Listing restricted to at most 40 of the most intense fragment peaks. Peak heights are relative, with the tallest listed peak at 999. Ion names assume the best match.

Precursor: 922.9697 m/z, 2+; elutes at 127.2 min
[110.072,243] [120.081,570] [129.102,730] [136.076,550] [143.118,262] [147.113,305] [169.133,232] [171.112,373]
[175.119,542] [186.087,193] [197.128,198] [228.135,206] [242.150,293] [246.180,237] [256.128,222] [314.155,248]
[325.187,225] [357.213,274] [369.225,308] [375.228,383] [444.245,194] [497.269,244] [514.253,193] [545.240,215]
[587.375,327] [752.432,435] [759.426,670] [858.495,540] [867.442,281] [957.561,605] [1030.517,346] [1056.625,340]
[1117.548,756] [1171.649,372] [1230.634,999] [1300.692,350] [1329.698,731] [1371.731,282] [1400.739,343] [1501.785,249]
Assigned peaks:
mz,ion
147.113,y1 +K
246.180,y2 +V
375.228,y3 +E
587.375,y5 +LV
759.426,y7 +GD
858.495,y8 +V
957.561,y9 +V
1056.625,y10 +V
1171.649,y11 +D
1300.692,y12 +E
1371.731,y13 +A
545.240,b5
129.102,y1-18
357.213,y3-18
Potential peptides:
#1 MS[Formyl]INAEDVVVGDLVEVK [40%]
#2 [Formyl]-MSINAEDVVVGDLVEVK [20%]
The peaks do not settle the modification site.
Precursor neutral mass: 1843.925 Da

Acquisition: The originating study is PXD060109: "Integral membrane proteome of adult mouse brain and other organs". Sample organism: Mus musculus. The digest was prepared with trypsin.